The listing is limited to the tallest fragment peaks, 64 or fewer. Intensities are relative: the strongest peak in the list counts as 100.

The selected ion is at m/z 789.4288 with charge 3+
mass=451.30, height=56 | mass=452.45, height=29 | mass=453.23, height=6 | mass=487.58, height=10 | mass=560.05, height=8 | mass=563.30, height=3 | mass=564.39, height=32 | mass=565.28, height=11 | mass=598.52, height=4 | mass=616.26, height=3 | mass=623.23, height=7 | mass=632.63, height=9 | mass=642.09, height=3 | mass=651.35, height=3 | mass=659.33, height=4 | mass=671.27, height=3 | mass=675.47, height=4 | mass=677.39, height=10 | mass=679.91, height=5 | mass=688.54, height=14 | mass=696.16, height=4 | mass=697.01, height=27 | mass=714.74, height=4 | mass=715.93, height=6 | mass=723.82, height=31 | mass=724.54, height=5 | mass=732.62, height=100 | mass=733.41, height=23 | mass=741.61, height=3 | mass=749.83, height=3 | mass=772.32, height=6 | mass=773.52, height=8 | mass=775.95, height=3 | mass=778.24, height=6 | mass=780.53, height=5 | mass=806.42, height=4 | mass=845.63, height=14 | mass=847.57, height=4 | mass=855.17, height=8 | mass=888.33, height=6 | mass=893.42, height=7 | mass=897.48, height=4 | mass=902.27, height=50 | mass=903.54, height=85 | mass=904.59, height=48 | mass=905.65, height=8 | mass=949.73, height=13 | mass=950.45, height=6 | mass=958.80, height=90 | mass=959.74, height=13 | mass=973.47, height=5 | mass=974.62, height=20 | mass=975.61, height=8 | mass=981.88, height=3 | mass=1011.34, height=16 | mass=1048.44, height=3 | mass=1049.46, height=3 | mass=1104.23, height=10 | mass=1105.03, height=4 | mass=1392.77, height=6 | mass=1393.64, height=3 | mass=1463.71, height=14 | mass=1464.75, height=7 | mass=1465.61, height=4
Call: K[+304.2071]NQDEESQEAPELLK[+304.2071]
Confidence in the match: very likely
Close rivals: [+304.2071]-KNQDEESQEAPELLK[+304.2071] - long shot
Positional isomers that this scan does not fully resolve.
PTMs: a TMTpro tag on K1 and a TMTpro tag on K15 | Molecular formula: C89[13C]14H170N22[15N]4O36 | Calculated mass: 2365.2622 Da | Error: +1.0 ppm | Share of listed intensity explained: 67% | Bonds covered: 11 of 14 | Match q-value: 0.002 | Stretches of unproven order: K1-Q3, D4-E5
Labelled peaks for the first candidate:
mass=451.30, height=56 = y1 | mass=452.45, height=29 = unknown | mass=453.23, height=6 = unknown | mass=487.58, height=10 = unknown | mass=560.05, height=8 = unknown | mass=563.30, height=3 = unknown | mass=564.39, height=32 = y2 | mass=565.28, height=11 = y2 M+1 | mass=598.52, height=4 = unknown | mass=616.26, height=3 = y8++ | mass=623.23, height=7 = unknown | mass=632.63, height=9 = b8++ | mass=642.09, height=3 = unknown | mass=651.35, height=3 = unknown | mass=659.33, height=4 = unknown | mass=671.27, height=3 = unknown | mass=675.47, height=4 = b3 | mass=677.39, height=10 = y3 | mass=679.91, height=5 = unknown | mass=688.54, height=14 = unknown | mass=696.16, height=4 = unknown | mass=697.01, height=27 = b9++ | mass=714.74, height=4 = unknown | mass=715.93, height=6 = unknown | mass=723.82, height=31 = unknown | mass=724.54, height=5 = y10++ | mass=732.62, height=100 = b10++ | mass=733.41, height=23 = unknown | mass=741.61, height=3 = unknown | mass=749.83, height=3 = unknown | mass=772.32, height=6 = unknown | mass=773.52, height=8 = unknown | mass=775.95, height=3 = unknown | mass=778.24, height=6 = unknown | mass=780.53, height=5 = unknown | mass=806.42, height=4 = y4 | mass=845.63, height=14 = b12++ | mass=847.57, height=4 = unknown | mass=855.17, height=8 = unknown | mass=888.33, height=6 = unknown | mass=893.42, height=7 = unknown | mass=897.48, height=4 = unknown | mass=902.27, height=50 = b13++ | mass=903.54, height=85 = y5 | mass=904.59, height=48 = y5 M+1 | mass=905.65, height=8 = unknown | mass=949.73, height=13 = b14-H2O++ | mass=950.45, height=6 = unknown | mass=958.80, height=90 = b14++ | mass=959.74, height=13 = unknown | mass=973.47, height=5 = unknown | mass=974.62, height=20 = y6 | mass=975.61, height=8 = y6 M+1 | mass=981.88, height=3 = unknown | mass=1011.34, height=16 = unknown | mass=1048.44, height=3 = b6 | mass=1049.46, height=3 = unknown | mass=1104.23, height=10 = unknown | mass=1105.03, height=4 = unknown | mass=1392.77, height=6 = b9 | mass=1393.64, height=3 = b9 M+1 | mass=1463.71, height=14 = b10 | mass=1464.75, height=7 = b10 M+1 | mass=1465.61, height=4 = unknown

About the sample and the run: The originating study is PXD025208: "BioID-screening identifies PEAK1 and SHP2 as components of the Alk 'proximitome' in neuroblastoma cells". The origin of the sample is Homo sapiens. Experimental condition: strain: neuroblastoma cell line expressing inducible ALK-BirA*; material: cells; extract: streptavidin pull-down of biotinylated proteins. Digestion enzyme: trypsin. Recorded with CID fragmentation (instrument: Orbitrap Fusion Lumos). Expect fragment mass errors of up to 0.5 m/z.